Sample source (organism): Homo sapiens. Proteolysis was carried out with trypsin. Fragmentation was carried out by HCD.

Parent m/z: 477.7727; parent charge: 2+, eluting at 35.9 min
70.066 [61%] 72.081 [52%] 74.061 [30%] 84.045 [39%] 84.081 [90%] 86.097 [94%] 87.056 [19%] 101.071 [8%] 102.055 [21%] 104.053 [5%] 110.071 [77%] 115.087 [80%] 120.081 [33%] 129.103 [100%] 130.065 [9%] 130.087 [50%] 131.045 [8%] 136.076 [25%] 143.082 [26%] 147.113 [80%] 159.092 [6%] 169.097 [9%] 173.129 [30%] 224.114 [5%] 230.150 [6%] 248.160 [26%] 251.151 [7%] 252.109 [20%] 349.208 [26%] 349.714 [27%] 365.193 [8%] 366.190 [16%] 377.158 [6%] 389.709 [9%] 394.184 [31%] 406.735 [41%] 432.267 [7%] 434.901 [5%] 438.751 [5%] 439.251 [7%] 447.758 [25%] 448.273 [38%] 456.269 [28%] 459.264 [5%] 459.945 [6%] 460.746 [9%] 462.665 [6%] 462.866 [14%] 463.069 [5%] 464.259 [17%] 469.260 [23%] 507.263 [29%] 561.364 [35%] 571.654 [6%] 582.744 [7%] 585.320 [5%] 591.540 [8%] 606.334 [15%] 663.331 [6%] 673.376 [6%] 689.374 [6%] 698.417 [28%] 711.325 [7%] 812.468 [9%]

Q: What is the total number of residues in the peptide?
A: 8 amino acid residues.

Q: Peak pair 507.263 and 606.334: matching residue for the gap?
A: The residue matching the gap of 99.071 is valine (V), residue mass 99.068.

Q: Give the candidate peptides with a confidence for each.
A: (carb)-VNHIVTTK 0.99

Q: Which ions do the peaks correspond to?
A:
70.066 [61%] [?] 72.081 [52%] [imm. V] 74.061 [30%] [imm. T] 84.045 [39%] [?] 84.081 [90%] [imm. K-NH3] 86.097 [94%] [imm. L/I] 87.056 [19%] [imm. N] 101.071 [8%] [?] 102.055 [21%] [?] 104.053 [5%] [?] 110.071 [77%] [imm. H] 115.087 [80%] [a1] 120.081 [33%] [?] 129.103 [100%] [y1-H2O] 130.065 [9%] [?] 130.087 [50%] [y1-NH3] 131.045 [8%] [?] 136.076 [25%] [?] 143.082 [26%] [b1] 147.113 [80%] [y1] 159.092 [6%] [?] 169.097 [9%] [?] 173.129 [30%] [?] 224.114 [5%] [int(NH-CO)] 230.150 [6%] [y2-H2O] 248.160 [26%] [y2] 251.151 [7%] [int(HI)] 252.109 [20%] [int(NH)] 349.208 [26%] [y3] 349.714 [27%] [y6++] 365.193 [8%] [int(NHI)] 366.190 [16%] [a3] 377.158 [6%] [b3-NH3] 389.709 [9%] [?] 394.184 [31%] [b3] 406.735 [41%] [y7++] 432.267 [7%] [?] 434.901 [5%] [?] 438.751 [5%] [?] 439.251 [7%] [?] 447.758 [25%] [?] 448.273 [38%] [y4] 456.269 [28%] [?] 459.264 [5%] [?] 459.945 [6%] [?] 460.746 [9%] [?] 462.665 [6%] [?] 462.866 [14%] [?] 463.069 [5%] [?] 464.259 [17%] [int(NHIV)] 469.260 [23%] [p-NH3++] 507.263 [29%] [b4] 561.364 [35%] [y5] 571.654 [6%] [?] 582.744 [7%] [?] 585.320 [5%] [?] 591.540 [8%] [?] 606.334 [15%] [b5] 663.331 [6%] [?] 673.376 [6%] [?] 689.374 [6%] [b6-H2O] 698.417 [28%] [y6] 711.325 [7%] [?] 812.468 [9%] [y7]